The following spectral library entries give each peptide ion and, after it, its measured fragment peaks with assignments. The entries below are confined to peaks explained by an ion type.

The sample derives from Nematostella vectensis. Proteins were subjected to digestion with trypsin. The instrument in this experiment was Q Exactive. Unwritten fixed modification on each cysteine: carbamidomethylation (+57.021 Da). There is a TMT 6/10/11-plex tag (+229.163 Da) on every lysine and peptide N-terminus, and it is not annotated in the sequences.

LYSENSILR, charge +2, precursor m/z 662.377
112.087 : 6 "immonium R-NH3"
136.075 : 14 "immonium Y"
158.092 : 15 "y1-NH3+"
175.118 : 85 "y1+"
230.169 : 100 "cleaved tag"
271.175 : 14 "y2-NH3+"
288.202 : 6 "y2+"
315.258 : 28 "a1+"
343.253 : 45 "b1+"
506.316 : 14 "b2+"
585.334 : 5 "y5-NH3+"
593.348 : 9 "b3+"
602.360 : 16 "y5+"
722.390 : 23 "b4+"
818.434 : 16 "y7+"
836.431 : 20 "b5+"
895.469 : 9 "a6+"
905.453 : 14 "b6-H2O+"
923.464 : 45 "b6+"
981.495 : 35 "y8+"
1008.553 : 5 "a7+"
1018.538 : 6 "b7-H2O+"
1036.547 : 18 "b7+"
Match confidence: very high, 99%

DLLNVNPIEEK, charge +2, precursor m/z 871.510
230.169 : 100 "cleaved tag"
345.196 : 40 "b1+"
376.275 : 45 "y1+"
430.285 : 13 "a2+"
458.279 : 33 "b2+"
487.306 : 6 "y2-H2O+"
505.317 : 19 "y2+"
543.368 : 7 "a3+"
571.363 : 29 "b3+"
634.358 : 20 "y3+"
657.412 : 7 "a4+"
685.405 : 65 "b4+"
756.475 : 10 "a5+"
784.475 : 27 "b5+"
844.494 : 49 "y5+"
862.503 : 6 "precursor-H2O++"
862.994 : 16 "precursor-NH3++"
898.516 : 32 "b6+"
958.539 : 26 "y6+"
1057.609 : 9 "y7+"
1171.647 : 14 "y8+"
1284.730 : 7 "y9+"
Match confidence: very high, 99%

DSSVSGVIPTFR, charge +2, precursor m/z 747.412
112.087 : 13 "immonium R-NH3"
120.081 : 23 "immonium F"
158.092 : 16 "y1-NH3+"
175.118 : 85 "y1+"
230.169 : 100 "cleaved tag"
305.160 : 11 "y2-NH3+"
345.196 : 37 "b1+"
432.228 : 12 "b2+"
503.259 : 28 "y4-NH3+"
519.260 : 23 "b3+"
520.290 : 21 "y4+"
590.330 : 11 "a4+"
618.327 : 14 "b4+"
762.381 : 31 "b6+"
833.452 : 15 "a7+"
861.448 : 43 "b7+"
974.531 : 24 "b8+"
1149.629 : 11 "y11+"
Match confidence: very high, 99%

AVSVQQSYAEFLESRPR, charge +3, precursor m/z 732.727
101.071 : 65 "immonium Q"
112.087 : 17 "immonium R-NH3"
120.081 : 32 "immonium F"
136.075 : 100 "immonium Y"
175.118 : 38 "y1+"
230.169 : 52 "cleaved tag"
272.171 : 51 "y2+"
273.211 : 15 "a1+"
301.206 : 29 "b1+"
400.274 : 30 "b2+"
469.296 : 19 "b3-H2O+"
487.306 : 68 "b3+"
498.276 : 14 "y4-NH3+"
515.303 : 82 "y4+"
558.379 : 14 "a4+"
568.363 : 28 "b4-H2O+"
586.374 : 92 "b4+"
627.318 : 18 "y5-NH3+"
644.345 : 16 "y5+"
714.432 : 91 "b5+"
740.402 : 16 "y6-NH3+"
757.428 : 17 "y6+"
842.490 : 36 "b6+"
887.470 : 20 "y7-NH3+"
904.497 : 39 "y7+"
911.512 : 47 "b7-H2O+"
929.522 : 39 "b7+"
1016.512 : 19 "y8-NH3+"
1033.539 : 17 "y8+"
1074.574 : 12 "b8-H2O+"
1087.551 : 21 "y9-NH3+"
1104.575 : 26 "y9+"
1267.642 : 14 "y10+"
1354.671 : 13 "y11+"
1895.951 : 14 "y16+"
Match confidence: very high, 99%

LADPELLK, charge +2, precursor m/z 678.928
227.102 : 5 "internal PE"
230.169 : 79 "cleaved tag"
315.258 : 17 "a1+"
340.186 : 3 "internal PEL"
343.253 : 32 "b1+"
376.275 : 36 "y1+"
414.290 : 13 "b2+"
489.359 : 13 "y2+"
529.317 : 100 "b3+"
602.441 : 14 "y3+"
669.924 : 3 "precursor-H2O++"
755.410 : 10 "b5+"
810.531 : 4 "y5-H2O+"
828.536 : 84 "y5+"
868.497 : 7 "b6+"
943.558 : 7 "y6+"
981.580 : 6 "b7+"
1014.598 : 11 "y7+"
Match confidence: very high, 99%

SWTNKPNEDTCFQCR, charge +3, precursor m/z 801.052
112.087 : 9 "immonium R-NH3"
120.081 : 20 "immonium F"
133.043 : 12 "immonium C(cam)"
158.092 : 12 "y1-NH3+"
175.118 : 35 "y1+"
230.169 : 100 "cleaved tag"
289.206 : 10 "a1+"
317.201 : 29 "b1+"
318.122 : 12 "y2-NH3+"
335.148 : 7 "y2+"
475.285 : 6 "a2+"
503.280 : 11 "b2+"
604.327 : 8 "b3+"
718.369 : 10 "b4+"
795.046 : 6 "precursor-H2O+++"
871.351 : 41 "y6+"
986.378 : 9 "y7+"
1047.631 : 29 "a5+"
1075.626 : 44 "b5+"
1286.720 : 7 "b7+"
1326.516 : 31 "y10+"
1415.762 : 9 "b8+"
1530.789 : 32 "b9+"
1631.836 : 6 "b10+"
1683.760 : 6 "y11+"
1763.877 : 8 "a11+"
1791.868 : 8 "b11+"
Match confidence: very high, 99%